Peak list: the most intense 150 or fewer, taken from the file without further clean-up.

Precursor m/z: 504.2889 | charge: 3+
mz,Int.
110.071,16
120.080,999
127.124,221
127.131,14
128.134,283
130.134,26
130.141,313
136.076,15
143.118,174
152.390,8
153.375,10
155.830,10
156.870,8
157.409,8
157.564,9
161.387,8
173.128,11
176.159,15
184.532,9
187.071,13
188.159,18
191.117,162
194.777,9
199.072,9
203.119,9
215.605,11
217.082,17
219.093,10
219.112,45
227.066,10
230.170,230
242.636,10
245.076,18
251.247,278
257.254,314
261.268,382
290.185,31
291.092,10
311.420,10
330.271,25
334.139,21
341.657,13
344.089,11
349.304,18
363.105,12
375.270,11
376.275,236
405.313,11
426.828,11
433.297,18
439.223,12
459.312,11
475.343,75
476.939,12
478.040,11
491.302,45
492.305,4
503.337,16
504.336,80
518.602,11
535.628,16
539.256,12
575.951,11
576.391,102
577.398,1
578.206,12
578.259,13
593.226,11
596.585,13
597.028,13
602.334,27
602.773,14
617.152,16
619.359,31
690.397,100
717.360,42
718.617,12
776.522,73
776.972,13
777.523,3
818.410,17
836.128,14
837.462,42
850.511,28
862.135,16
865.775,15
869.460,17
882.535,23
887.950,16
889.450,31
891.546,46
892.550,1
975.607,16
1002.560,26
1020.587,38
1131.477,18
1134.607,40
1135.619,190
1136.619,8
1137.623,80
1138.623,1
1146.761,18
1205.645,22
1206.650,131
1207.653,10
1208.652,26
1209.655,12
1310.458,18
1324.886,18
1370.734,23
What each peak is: 376.28: y1 +K(+229.16), 475.34: y2 +V, 576.39: y3 +T, 219.11: b2 +FA, 334.14: b3 +D, 578.21: b5 +ED, 191.12: a2, 602.33: int. EDK(+229.16), 717.36: int. DEDK(+229.16), 120.08: imm(F), 230.17: cleaved tag, 127.12: reporter, 127.13: reporter, 128.13: reporter, 130.13: reporter, 130.14: reporter, 577.40: y3 isotope
Best candidate: FADEDK(+229.16)TVK(+229.16)
Certainty: 80%
Other candidates: anything else (confidence 20%)
Precursor neutral mass: 1509.845 Da

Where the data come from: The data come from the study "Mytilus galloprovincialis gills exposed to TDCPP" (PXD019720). The analysed material came from Mytilus galloprovincialis. Sample conditions: run type: fraction series; material: gills; mixed conditions: control, solvent control (acetone) and TDCPP 10 µg/L at 7 and 28 days; extract: high pH reversed-phase peptide fraction; fraction: fraction 3. Peptides were generated by digestion with trypsin. Instrument: LTQ Orbitrap Elite.